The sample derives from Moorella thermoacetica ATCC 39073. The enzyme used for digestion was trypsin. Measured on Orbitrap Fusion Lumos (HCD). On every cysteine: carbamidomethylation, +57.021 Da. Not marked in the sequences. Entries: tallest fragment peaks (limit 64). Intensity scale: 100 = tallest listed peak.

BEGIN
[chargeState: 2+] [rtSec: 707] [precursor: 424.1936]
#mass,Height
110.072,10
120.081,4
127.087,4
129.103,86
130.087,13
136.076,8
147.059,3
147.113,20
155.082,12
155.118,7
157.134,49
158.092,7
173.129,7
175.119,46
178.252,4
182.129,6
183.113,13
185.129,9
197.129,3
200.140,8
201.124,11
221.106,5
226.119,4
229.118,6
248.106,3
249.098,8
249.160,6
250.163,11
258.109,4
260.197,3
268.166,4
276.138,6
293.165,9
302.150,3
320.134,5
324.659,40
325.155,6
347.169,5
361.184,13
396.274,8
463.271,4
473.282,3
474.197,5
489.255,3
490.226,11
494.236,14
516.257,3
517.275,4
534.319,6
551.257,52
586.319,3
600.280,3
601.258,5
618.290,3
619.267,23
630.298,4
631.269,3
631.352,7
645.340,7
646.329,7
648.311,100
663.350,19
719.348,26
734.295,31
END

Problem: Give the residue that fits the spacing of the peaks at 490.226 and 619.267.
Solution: The match is glutamate (E): gap 129.041, residue mass 129.043.

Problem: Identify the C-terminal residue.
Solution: Arginine, symbol R.

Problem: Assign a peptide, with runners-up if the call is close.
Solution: LDEEGER
Confidence: 0.98

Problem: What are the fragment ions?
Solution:
158.09: y(1)-NH3
175.12: y(1)
201.12: a(2)
229.12: b(2)
361.18: y(3)
490.23: y(4)
601.26: y(5)-H2O
619.27: y(5)
734.30: y(6)

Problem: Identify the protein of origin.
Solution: Sulfide dehydrogenase (Flavoprotein) subunit SudB (Moth_1518, Q2RIB2), residues 38 to 44 (shared; other genes: 2).